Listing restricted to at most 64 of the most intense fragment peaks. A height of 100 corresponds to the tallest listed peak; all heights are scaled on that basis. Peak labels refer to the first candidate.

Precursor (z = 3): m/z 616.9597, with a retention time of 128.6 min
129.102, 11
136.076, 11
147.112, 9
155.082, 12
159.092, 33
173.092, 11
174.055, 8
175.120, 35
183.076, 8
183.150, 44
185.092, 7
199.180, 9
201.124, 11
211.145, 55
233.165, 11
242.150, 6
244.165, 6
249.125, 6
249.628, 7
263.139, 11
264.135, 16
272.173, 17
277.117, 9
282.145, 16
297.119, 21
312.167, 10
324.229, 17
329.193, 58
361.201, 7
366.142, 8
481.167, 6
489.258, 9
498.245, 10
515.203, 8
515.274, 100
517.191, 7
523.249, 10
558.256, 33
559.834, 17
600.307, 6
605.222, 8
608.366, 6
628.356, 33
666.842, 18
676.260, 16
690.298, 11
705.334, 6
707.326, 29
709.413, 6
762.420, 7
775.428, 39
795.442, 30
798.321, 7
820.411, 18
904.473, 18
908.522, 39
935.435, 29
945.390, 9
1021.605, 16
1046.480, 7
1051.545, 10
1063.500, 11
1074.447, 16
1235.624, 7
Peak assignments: 175.120 -> y1; 272.173 -> y2; 329.193 -> y3; 515.274 -> y4; 628.356 -> y5; 775.428 -> y6; 904.473 -> y7; 1051.545 -> y8; 1235.624 -> y10; 666.842 -> y11++; 517.191 -> b5; 798.321 -> b8; 945.390 -> b9; 1074.447 -> b10; 312.167 -> y3-NH3; 498.245 -> y4-NH3; 249.628 -> y4-NH3++; 183.076 -> b2-H2O; 297.119 -> b3-H2O; 173.092 -> a2; 155.082 -> internal GP; 185.092 -> internal PS; 249.125 -> internal FE-CO; 264.135 -> internal PPS-H2O; 277.117 -> internal FE; 282.145 -> internal PPS; 558.256 -> internal PPSFE; 159.092 -> immonium W
First choice: EANSDPPSFEFLWGPR
Confidence: confident, 99%
Matched intensity: 52%
Bond coverage: 10 of 15
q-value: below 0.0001
Protein: Melanoma-associated antigen B4 (Mageb4, A2A9R3)
Location: 263-278
Protein's organism: Mus musculus
Residues whose order the peaks leave open: E1-D5, P7-S8

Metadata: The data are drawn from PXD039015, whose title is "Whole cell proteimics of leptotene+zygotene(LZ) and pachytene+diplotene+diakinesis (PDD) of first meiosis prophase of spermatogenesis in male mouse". This sample is of Mus musculus origin. Proteins were proteolysed with trypsin. Acquisition details: instrument Q Exactive Plus, fragmentation HCD.